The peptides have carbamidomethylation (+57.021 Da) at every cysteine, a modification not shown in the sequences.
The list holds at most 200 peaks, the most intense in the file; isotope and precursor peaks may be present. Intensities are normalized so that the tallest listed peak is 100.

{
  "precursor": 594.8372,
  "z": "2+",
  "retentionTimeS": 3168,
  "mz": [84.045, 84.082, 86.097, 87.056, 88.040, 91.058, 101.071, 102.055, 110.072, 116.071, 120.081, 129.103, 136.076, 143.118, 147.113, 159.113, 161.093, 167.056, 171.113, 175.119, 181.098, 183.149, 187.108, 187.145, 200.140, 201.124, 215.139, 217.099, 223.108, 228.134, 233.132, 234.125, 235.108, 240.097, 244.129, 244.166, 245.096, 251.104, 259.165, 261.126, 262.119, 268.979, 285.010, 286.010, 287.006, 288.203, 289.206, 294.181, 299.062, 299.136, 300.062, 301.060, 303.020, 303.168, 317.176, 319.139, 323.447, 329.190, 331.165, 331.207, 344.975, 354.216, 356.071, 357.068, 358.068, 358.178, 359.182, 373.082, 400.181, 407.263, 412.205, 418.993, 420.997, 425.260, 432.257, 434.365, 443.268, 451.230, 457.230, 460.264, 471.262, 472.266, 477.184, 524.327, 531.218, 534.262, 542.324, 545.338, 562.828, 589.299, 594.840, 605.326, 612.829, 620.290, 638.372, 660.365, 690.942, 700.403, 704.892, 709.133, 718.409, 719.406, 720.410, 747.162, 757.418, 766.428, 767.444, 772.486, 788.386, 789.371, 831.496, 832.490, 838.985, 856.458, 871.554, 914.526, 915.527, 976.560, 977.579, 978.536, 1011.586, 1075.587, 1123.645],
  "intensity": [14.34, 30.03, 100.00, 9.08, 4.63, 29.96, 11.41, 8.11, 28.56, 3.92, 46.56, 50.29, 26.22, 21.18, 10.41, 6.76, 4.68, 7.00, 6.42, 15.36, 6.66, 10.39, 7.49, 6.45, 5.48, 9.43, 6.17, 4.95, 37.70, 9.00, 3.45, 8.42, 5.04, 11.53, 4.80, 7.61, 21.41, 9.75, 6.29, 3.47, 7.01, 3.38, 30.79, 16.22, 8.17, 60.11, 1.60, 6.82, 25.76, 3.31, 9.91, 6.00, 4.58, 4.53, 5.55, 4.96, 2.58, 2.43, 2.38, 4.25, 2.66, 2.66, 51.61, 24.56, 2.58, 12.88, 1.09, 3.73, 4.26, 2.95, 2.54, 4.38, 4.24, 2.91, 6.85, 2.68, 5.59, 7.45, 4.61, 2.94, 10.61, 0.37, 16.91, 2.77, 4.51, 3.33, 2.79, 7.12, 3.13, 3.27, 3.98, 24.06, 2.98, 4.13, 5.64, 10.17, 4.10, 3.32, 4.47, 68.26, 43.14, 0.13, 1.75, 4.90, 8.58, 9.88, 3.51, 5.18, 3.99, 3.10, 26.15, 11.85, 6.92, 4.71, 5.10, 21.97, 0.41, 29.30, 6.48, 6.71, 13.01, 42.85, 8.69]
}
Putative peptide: LPM(ox)IITTDLR, 0.99
Theoretical neutral mass: 1187.6584 Da; Precursor mass error: +1.2 ppm; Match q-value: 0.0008; Protein match: Probable electron transfer flavoprotein subunit beta (CAALFM_CR09510CA, A0A1D8PTZ6); Position in protein: 187-196; Residues the ladder does not order: T6-D8
Annotation: 175.119 (y_1) | 288.203 (y_2) | 605.326 (y_5) | 303.168 (y_5++) | 718.409 (y_6) | 831.496 (y_7) | 978.536 (y_8) | 1075.587 (y_9) | 358.178 (b_3) | 471.262 (b_4) | 700.403 (y_6-H2O) | 914.526 (y_8-CH4SO) | 1011.586 (y_9-CH4SO) | 294.181 (b_3-CH4SO) | 407.263 (b_4-CH4SO) | 183.149 (a_2) | 443.268 (a_4) | 594.840 (p++) | 86.097 (Imm-L/I) | 88.040 (Imm-D) | 289.206 (y_2 M+1) | 359.182 (b_3 M+1) | 472.266 (b_4 M+1) | 719.406 (y_6 M+1) | 915.527 (y_8-CH4SO M+1)

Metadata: Species of origin: Candida albicans. Digestion enzyme: trypsin. Acquired on Q Exactive.